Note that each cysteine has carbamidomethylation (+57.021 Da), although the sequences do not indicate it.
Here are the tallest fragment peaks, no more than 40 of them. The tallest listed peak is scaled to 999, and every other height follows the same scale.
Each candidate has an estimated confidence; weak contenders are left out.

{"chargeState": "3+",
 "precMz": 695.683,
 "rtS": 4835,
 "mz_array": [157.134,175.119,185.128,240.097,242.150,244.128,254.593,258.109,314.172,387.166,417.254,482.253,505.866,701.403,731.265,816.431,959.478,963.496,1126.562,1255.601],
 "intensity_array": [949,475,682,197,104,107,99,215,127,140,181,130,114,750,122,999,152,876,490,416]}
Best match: ALEQFLQEYFDGNLK[+114.0429]R [confident, 99%]
Mods: a diglycine remnant of ubiquitin on K15
Calculated monoisotopic mass: 2084.0327 Da
Matched intensity: 92%
Bond coverage: 9 of 15
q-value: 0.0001
Protein match: Protein disulfide-isomerase A3 (Pdia3, P27773)
Location: 348-363
Organism: Mus musculus
Order not shown by the fragments: A1-L2, Q4-Q7, G12-L14
Peak annotations: a2 at 157.134, y1 at 175.119, b2 at 185.128, internal EQ-H2O at 240.097, internal LQ at 242.150, internal EQ at 258.109, b3 at 314.172, y2 at 417.254, y7²⁺ at 482.253, y5 at 701.403, y6 at 816.431, b8 at 959.478, y7 at 963.496, y8 at 1126.562, y9 at 1255.601

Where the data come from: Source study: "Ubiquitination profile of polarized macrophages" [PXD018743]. The sample was obtained from Mus musculus. Sample details: material: macrophages; treatment: lipopolysaccharide; extract: K-ε-GG ubiquitin remnant peptide enrichment. The protease here was trypsin. Note that the data were acquired on Q Exactive with HCD fragmentation.